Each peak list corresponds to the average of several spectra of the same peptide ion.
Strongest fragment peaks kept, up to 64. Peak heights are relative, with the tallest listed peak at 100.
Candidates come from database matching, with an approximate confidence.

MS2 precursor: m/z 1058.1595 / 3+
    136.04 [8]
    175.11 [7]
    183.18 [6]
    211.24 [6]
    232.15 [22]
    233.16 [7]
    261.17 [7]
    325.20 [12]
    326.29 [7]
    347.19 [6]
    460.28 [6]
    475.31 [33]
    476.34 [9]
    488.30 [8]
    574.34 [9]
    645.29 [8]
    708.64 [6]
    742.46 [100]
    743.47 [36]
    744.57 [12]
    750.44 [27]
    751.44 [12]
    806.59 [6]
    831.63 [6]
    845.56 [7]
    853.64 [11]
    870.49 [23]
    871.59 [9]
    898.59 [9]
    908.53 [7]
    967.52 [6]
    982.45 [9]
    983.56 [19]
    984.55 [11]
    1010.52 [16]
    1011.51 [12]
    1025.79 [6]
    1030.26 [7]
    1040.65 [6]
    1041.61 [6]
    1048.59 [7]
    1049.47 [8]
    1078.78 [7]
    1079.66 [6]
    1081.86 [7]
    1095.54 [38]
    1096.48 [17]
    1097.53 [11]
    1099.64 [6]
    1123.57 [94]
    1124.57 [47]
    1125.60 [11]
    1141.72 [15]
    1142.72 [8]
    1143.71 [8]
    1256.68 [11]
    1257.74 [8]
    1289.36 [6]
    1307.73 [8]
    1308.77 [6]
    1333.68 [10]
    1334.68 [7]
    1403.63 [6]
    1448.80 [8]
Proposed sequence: SRDYNNPYLPIN[Deamidated]YSAM[Oxidation]DGTLQPAVGADGR (50%) / SRDYNN[Deamidated]PYLPINYSAM[Oxidation]DGTLQPAVGADGR (25%) / SRDYN[Deamidated]NPYLPINYSAM[Oxidation]DGTLQPAVGADGR (25%)
These differ only in where the modification sits.
Identified fragments (first sequence):
175.11	y1
232.15	y2
347.19	y3
475.31	y5
574.34	y6
645.29	y7
742.46	y8
870.49	y9
983.56	y10
1141.72	y12
1256.68	y13
1403.63	y14
1025.79	y20²⁺
750.44	b6
1010.52	b8
1123.57	b9
1333.68	b11
1448.80	b12
806.59	b13²⁺
1095.54	b19²⁺
982.45	a8
136.04	imm. Y
476.34	y5 isotope
743.47	y8 isotope
751.44	b6 isotope
871.59	y9 isotope
984.55	y10 isotope
1011.51	b8 isotope
1124.57	b9 isotope
1142.72	y12 isotope
1257.74	y13 isotope
1334.68	b11 isotope

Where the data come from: The sample was taken from Zea mays. Spectra were acquired by HCD fragmentation. Fragments were measured at unit resolution, so match them within 0.5 m/z.